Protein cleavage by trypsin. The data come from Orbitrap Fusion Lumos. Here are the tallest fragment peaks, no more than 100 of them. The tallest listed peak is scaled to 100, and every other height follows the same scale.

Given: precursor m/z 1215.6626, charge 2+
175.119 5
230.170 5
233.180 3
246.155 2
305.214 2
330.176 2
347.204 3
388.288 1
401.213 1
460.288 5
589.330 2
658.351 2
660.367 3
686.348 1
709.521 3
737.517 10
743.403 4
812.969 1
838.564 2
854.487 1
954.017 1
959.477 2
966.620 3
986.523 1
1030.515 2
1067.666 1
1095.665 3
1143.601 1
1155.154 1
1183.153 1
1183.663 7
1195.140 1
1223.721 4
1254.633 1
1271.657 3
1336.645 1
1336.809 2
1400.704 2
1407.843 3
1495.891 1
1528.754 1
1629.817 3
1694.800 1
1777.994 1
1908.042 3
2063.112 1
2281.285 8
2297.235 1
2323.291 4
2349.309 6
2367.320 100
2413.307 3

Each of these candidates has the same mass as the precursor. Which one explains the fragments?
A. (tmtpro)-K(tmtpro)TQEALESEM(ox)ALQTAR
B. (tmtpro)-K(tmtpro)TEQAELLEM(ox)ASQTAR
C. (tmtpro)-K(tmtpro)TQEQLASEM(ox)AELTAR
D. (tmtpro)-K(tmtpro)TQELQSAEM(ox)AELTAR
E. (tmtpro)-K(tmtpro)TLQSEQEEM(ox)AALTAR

Candidate C, (tmtpro)-K(tmtpro)TQEQLASEM(ox)AELTAR.

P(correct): 99%
Peak labels: 175.119 -> y1, 246.155 -> y2, 347.204 -> y3, 460.288 -> y4, 589.330 -> y5, 660.367 -> y6, 737.517 -> b1, 838.564 -> b2, 966.620 -> b3, 1095.665 -> b4, 1223.721 -> b5, 1336.809 -> b6, 1407.843 -> b7, 330.176 -> y3-NH3, 743.403 -> y7-CH4SO, 959.477 -> y9-CH4SO, 1030.515 -> y10-CH4SO, 1143.601 -> y11-CH4SO, 1271.657 -> y12-CH4SO, 1400.704 -> y13-CH4SO, 1528.754 -> y14-CH4SO, 1629.817 -> y15-CH4SO, 1777.994 -> b11-CH4SO, 709.521 -> a1, 1067.666 -> a4, 1183.663 -> parent-CH4SO^2, 305.214 -> cleaved tag